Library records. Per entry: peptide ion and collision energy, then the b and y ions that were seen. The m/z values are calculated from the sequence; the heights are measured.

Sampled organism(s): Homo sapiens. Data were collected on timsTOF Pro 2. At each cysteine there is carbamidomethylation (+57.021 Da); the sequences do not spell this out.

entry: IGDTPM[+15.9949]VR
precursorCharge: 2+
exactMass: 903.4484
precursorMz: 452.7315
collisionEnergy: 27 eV
peaks:
  286.140: 35  # b3
  387.187: 30  # b4
  421.223: 39  # y3
  518.276: 51  # y4
  619.323: 43  # y5
  734.350: 41  # y6
  791.372: 100  # y7

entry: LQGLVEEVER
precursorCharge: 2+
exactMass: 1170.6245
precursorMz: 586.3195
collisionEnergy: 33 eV
peaks:
  242.150: 73  # b2
  299.171: 21  # b3
  304.162: 23  # y2
  403.230: 15  # y3
  412.255: 23  # b4
  532.273: 36  # y4
  661.315: 40  # y5
  760.384: 55  # y6
  868.477: 14  # b8
  873.468: 25  # y7
  930.489: 100  # y8
  1058.548: 15  # y9

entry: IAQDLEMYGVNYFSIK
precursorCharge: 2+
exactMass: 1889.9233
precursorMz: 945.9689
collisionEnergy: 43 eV
peaks:
  313.187: 62  # b3
  347.229: 31  # y3
  428.214: 38  # b4
  494.297: 100  # y4
  541.298: 34  # b5
  657.361: 49  # y5
  670.341: 50  # b6
  771.404: 66  # y6
  801.381: 23  # b7
  870.472: 21  # y7
  927.493: 50  # y8
  964.444: 42  # b8
  1021.466: 24  # b9
  1090.557: 59  # y9
  1221.597: 12  # y10
  1463.724: 25  # y12

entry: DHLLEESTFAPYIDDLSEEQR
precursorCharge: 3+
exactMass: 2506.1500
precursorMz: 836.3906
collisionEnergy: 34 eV
peaks:
  561.263: 41  # y4
  682.820: 73  # y11(2+)
  876.406: 44  # y7
  925.426: 100  # b8
  991.433: 15  # y8

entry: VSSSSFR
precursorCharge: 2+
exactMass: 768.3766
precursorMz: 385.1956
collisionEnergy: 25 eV
peaks:
  322.187: 16  # y2
  409.219: 11  # y3
  496.251: 28  # y4
  583.283: 47  # y5
  595.272: 14  # b6
  670.315: 100  # y6

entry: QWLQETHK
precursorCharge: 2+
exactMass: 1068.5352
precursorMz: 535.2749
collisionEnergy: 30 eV
peaks:
  284.172: 27  # y2
  315.145: 66  # b2
  385.219: 70  # y3
  428.229: 56  # b3
  514.262: 49  # y4
  642.321: 56  # y5
  755.405: 100  # y6
  923.437: 25  # b7
  941.484: 11  # y7